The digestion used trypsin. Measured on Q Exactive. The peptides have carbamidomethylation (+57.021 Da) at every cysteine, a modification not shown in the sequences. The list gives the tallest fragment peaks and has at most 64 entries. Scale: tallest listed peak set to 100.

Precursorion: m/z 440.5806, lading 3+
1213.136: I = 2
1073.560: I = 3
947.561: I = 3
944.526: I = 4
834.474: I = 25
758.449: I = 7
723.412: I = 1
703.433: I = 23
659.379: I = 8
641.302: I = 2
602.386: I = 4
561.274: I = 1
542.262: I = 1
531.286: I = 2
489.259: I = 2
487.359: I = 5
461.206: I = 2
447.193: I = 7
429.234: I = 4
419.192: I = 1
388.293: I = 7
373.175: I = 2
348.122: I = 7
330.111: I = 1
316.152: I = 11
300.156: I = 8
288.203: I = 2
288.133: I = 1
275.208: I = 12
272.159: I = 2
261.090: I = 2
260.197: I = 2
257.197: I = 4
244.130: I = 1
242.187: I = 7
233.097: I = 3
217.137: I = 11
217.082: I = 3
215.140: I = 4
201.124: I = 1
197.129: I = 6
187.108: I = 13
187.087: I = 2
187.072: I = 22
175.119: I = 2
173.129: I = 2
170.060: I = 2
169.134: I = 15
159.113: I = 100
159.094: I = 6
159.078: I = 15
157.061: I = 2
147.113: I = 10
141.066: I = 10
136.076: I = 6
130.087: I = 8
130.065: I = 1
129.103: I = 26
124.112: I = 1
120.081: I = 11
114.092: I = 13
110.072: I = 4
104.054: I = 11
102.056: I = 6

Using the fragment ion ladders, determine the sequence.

Precursor: m/z 440.5806; charge: 3+; neutral mass: 1318.720 Da.

y ions, from the C-terminus, starting at water plus a proton (19.018):
y1 147.113: +128.095 = K
y2 275.208: +128.095 = K
y3 388.293: +113.085 = L/I
y4 487.359: +99.066 = V
y5 602.386: +115.027 = D
y6 703.433: +101.047 = T
y7 834.474: +131.041 = M
y8 947.561: +113.087 = L/I
What remains between the final y ion and the whole peptide (MH+)? 372.17 = maybe W + W

b fragments, read from the N-terminus, starting with one proton (1.007):
b2 187.108: +186.101 = possibly S + V
b3 244.130: +57.022 = G
b4 373.175: +129.045 = E

These singly charged ions give only part of the sequence: <186.101>GELMTDVLKK. Leu and Ile weigh the same, so both are written L.

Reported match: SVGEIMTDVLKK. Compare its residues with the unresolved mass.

Gap 186.101 -> SV (186.100)
Calculated mass 1318.717 Da; observed 1318.720 Da.

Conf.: 0.99
Identified fragments:
102.06: imm(E)
104.05: imm(M)
129.10: y_1-H2O
130.09: y_1-NH3
147.11: y_1
159.08: internal-GE-CO
159.11: a_2
187.07: internal-GE
187.11: b_2
217.08: internal-TD
233.10: internal-MT
242.19: internal-LK
244.13: b_3
257.20: y_2-H2O
275.21: y_2
300.16: internal-GEI
316.15: internal-TDV
330.11: internal-MTD-H2O
348.12: internal-MTD
373.18: b_4
388.29: y_3
429.23: internal-TDVL
447.19: internal-MTDV
461.21: internal-IMTD
487.36: y_4
602.39: y_5
703.43: y_6
834.47: y_7
947.56: y_8